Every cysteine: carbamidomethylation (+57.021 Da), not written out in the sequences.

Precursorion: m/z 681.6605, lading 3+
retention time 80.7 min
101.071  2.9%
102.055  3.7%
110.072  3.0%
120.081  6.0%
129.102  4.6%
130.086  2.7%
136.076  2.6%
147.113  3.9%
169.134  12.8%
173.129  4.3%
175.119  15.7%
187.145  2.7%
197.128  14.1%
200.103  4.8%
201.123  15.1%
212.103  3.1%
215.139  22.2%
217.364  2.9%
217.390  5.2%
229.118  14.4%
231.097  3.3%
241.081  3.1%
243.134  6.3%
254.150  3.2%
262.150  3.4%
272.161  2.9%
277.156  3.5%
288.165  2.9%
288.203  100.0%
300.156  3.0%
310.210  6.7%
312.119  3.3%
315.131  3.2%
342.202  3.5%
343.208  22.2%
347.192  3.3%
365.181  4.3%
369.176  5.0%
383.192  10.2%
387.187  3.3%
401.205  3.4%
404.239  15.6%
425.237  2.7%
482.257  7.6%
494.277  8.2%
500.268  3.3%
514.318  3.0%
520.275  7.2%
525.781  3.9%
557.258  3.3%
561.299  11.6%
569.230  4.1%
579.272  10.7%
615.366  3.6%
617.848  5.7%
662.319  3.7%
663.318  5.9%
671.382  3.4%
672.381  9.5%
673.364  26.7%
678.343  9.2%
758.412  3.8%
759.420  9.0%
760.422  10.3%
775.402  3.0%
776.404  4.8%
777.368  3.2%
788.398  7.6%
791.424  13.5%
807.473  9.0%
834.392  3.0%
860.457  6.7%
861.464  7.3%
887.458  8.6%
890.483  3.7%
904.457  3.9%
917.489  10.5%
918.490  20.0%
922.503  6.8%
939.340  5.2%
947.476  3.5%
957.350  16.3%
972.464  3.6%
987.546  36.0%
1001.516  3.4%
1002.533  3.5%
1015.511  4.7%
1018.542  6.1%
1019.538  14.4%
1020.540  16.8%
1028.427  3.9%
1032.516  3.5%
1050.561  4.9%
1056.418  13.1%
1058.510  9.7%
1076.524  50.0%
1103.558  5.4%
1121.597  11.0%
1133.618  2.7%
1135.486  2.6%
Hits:
* HTGSGEDESGVPVLVTSESR: probable, 90%
Formula: C83H135N25O35 | Theoretical neutral mass: 2041.9552 Da | Error: +2.2 ppm | Share of listed intensity explained: 18% | Cleavages seen: 9 of 19 | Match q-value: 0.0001 | From protein: Ankyrin-2 (ANK2, Q01484) | Protein positions: 2639-2658 | Neutral mass: 2041.960 Da
Identified fragments: {"102.055": "E immonium", "110.072": "H immonium", "175.119": "y1", "262.150": "y2", "494.277": "y9^2+", "569.230": "b6", "579.272": "y5", "678.343": "y6", "791.424": "y7", "890.483": "y8", "939.340": "b10-H2O", "957.350": "b10", "987.546": "y9", "1028.427": "a11", "1056.418": "b11"}

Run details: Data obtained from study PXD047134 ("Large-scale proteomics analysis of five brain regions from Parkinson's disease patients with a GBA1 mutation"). Sample from Homo sapiens. Recorded for this sample: material: brain tissue; clinical group: idiopathic Parkinson's disease. The digestion used trypsin. Which instrument and fragmentation? Q Exactive HF and HCD.